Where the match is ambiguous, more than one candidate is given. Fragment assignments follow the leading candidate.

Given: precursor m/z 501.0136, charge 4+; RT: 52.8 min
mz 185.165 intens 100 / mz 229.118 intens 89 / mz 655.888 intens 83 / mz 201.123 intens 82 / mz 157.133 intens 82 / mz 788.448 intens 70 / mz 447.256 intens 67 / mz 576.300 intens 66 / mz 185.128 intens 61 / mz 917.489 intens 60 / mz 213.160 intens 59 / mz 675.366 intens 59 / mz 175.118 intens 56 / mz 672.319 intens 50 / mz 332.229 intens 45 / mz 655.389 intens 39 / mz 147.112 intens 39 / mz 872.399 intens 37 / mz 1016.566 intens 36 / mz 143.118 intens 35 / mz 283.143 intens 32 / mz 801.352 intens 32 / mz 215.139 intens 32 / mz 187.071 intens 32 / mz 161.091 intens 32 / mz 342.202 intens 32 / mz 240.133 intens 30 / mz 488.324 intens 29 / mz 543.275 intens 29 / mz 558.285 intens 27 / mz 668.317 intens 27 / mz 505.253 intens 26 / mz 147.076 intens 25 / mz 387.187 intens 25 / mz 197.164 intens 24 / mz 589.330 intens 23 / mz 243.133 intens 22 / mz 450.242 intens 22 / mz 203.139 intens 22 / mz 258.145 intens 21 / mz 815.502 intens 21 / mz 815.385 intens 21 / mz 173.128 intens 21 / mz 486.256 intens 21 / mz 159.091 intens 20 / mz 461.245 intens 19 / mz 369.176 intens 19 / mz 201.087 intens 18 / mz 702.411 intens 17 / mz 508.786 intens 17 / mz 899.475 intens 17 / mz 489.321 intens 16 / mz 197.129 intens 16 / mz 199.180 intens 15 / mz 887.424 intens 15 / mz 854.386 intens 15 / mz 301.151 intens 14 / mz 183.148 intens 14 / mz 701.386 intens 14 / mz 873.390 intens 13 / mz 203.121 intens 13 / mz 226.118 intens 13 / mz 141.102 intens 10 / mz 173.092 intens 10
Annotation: y1 147.11 | b2-H2O 240.13 | b2 258.15 | int. N(+0.98)GK 301.15 | y3 332.23 | int. IVE 342.20 | b3-H2O 369.18 | b3 387.19 | y4 447.26 | y8-H2O++ 450.24 | b4 486.26 | y9++ 508.79 | b5 543.28 | y5-H2O 558.29 | y5 576.30 | b6 672.32 | y6 675.37 | y7 788.45 | b8-H2O 854.39 | b8 872.40 | y8-H2O 899.48 | y8 917.49 | y9 1016.57
ID: KEEVGEEAIVELVEN(+0.98)GKK
Confidence in the match: near certain
Elemental formula: C86H145N21O33
Calculated mass: 2000.0314 Da
Backbone bonds with an ion: 14 of 17
Neutral mass: 2000.025 Da
Order not shown by the fragments: K1-E2, E7-A8, G16-K17

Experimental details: The sample under study is from Homo sapiens. Experimental condition: clinical group: rheumatoid arthritis; material: CD4+ T cells; treatment: tocilizumab; time: 4 months; method: LC-MS/MS Q Exactive. Fragmentation = HCD.